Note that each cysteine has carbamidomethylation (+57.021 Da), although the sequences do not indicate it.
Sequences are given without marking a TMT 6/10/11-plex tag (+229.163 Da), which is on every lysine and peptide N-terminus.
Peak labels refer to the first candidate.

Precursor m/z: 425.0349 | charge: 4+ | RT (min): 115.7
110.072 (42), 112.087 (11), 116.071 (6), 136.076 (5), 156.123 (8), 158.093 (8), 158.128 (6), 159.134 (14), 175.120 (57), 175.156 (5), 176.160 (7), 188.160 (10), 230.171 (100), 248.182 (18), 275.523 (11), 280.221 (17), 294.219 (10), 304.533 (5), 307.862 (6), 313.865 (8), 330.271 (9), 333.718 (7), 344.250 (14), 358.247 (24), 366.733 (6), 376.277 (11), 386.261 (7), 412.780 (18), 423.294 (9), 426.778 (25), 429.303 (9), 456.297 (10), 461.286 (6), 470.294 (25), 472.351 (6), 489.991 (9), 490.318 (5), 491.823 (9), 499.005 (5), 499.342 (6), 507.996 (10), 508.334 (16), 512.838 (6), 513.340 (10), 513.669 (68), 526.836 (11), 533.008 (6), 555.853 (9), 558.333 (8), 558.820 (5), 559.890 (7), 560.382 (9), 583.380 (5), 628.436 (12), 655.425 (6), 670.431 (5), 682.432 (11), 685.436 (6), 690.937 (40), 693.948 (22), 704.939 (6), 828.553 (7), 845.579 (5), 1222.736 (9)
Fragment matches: 175.120 [y_1 +R], 845.579 [y_5], 423.294 [y_5++], 491.823 [y_6++ +H], 555.853 [y_7++ +Q], 294.219 [b_1++ +K], 358.247 [b_2++ +Q], 426.778 [b_3++ +H], 470.294 [b_4++ +S], 313.865 [b_4+++], 526.836 [b_5++ +L], 583.380 [b_6++ +L], 158.093 [y_1-NH3], 628.436 [y_3-NH3], 828.553 [y_5-NH3], 461.286 [b_4-H2O++], 110.072 [H immonium], 112.087 [R-NH3 immonium], 230.171 [cleaved tag]
Candidate: KQHSLLKR, 99%
Intensity explained: 44%
Backbone bonds with an ion: 7 of 7
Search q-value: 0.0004
Observed mass: 1696.110 Da
Order not shown by the fragments: none

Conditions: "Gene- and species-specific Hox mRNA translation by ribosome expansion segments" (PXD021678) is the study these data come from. The sample comes from Mus musculus. Recorded for this sample: strain: C3H/10T1/2; material: cell lysate; extract: 4xS1m aptamer RNA pulldown, RNase A eluate. The digesting enzyme was trypsin. The spectra come from LTQ Orbitrap Elite, and fragmentation was by HCD.